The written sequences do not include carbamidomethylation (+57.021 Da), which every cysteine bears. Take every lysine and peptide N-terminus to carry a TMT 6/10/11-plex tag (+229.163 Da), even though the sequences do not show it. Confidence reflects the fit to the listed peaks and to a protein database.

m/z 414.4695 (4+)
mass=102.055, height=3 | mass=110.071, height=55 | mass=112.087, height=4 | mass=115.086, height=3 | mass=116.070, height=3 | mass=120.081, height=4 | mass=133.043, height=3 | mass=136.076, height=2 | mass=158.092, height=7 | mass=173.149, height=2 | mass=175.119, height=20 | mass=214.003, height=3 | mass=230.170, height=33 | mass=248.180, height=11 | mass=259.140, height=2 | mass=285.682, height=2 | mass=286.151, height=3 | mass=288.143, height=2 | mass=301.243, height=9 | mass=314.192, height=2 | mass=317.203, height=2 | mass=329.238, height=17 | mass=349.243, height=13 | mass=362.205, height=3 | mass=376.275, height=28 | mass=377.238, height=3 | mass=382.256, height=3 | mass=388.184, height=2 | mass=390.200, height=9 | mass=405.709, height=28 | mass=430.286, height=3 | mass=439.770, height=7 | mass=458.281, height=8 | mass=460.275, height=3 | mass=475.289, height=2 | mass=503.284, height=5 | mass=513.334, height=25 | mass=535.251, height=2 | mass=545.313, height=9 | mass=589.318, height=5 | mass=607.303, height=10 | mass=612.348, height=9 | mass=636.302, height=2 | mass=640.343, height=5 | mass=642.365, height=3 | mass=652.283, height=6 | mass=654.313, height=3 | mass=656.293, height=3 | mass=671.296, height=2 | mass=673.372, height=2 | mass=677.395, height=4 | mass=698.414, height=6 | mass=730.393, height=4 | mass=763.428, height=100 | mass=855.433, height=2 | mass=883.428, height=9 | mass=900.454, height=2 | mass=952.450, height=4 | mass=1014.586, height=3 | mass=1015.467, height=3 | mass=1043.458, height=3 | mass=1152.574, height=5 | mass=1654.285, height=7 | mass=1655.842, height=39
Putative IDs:
1. CLHENCVHK [high, 99%]
Chemical formula: C64[13C]8H117N19[15N]2O19S2 | Precursor mass error: +0.2 ppm | Share of listed intensity explained: 34% | Bonds covered: 7 of 8 | Organism: Homo sapiens | Neutral mass: 1653.849 Da | Order not fixed by the main ion series: E4-N5
Fragment annotation: [(376.275, "y1 +K"), (513.334, "y2 +H"), (1152.574, "y7"), (390.200, "b1 +C"), (503.284, "b2 +L"), (640.343, "b3 +H"), (883.428, "b5 +EN"), (1043.458, "b6 +C"), (362.205, "a1"), (475.289, "a2"), (612.348, "a3"), (855.433, "a5"), (1015.467, "a6"), (102.055, "immonium E"), (110.071, "immonium H"), (133.043, "immonium C(cam)"), (230.170, "whole tag")]

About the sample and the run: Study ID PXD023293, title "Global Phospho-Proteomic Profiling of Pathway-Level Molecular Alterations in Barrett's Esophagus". Species sampled: Homo sapiens. Recorded for this sample: material: esophageal biopsy; multiplexed: Barrett's esophagus, paired adjacent normal and non-Barrett's control biopsies. Proteins were cut into peptides with trypsin. Data were collected on Q Exactive HF-X. Fragment peaks have been charge-reduced to 1+ wherever their charge could be determined.